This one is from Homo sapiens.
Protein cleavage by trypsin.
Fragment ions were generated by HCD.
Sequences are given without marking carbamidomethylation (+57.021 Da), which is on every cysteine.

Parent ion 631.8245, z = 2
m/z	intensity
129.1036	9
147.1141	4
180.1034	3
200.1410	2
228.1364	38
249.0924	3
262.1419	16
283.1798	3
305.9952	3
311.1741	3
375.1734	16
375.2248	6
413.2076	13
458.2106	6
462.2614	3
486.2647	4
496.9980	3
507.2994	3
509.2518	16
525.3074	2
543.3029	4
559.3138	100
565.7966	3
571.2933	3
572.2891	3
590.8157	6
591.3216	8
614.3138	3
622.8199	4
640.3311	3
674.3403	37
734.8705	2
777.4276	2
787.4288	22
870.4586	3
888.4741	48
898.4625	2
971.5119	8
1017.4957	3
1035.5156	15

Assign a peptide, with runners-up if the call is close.
GGLM[Oxidation]TIDPSLDK, high, 99%

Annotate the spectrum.
* 559.3138 = y5
* 888.4741 = y8
* 228.1364 = b3
* 674.3403 = y6
* 787.4288 = y7
* 375.1734 = b4
* 262.1419 = y2
* 509.2518 = y9-18^2
* 1035.5156 = y9
* 413.2076 = IDPS internal
* 129.1036 = y1-18
* 971.5119 = y9-64
* 375.2248 = y3
* 458.2106 = b5-18
* 147.1141 = y1
* 622.8199 = parent-18^2
* 565.7966 = y10-18^2
* 311.1741 = b4-64
* 249.0924 = M[Oxidation]T internal
* 1017.4957 = y9-18
* 462.2614 = y4
* 870.4586 = y8-18
* 571.2933 = b6-18
* 200.1410 = a3
* 525.3074 = b6-64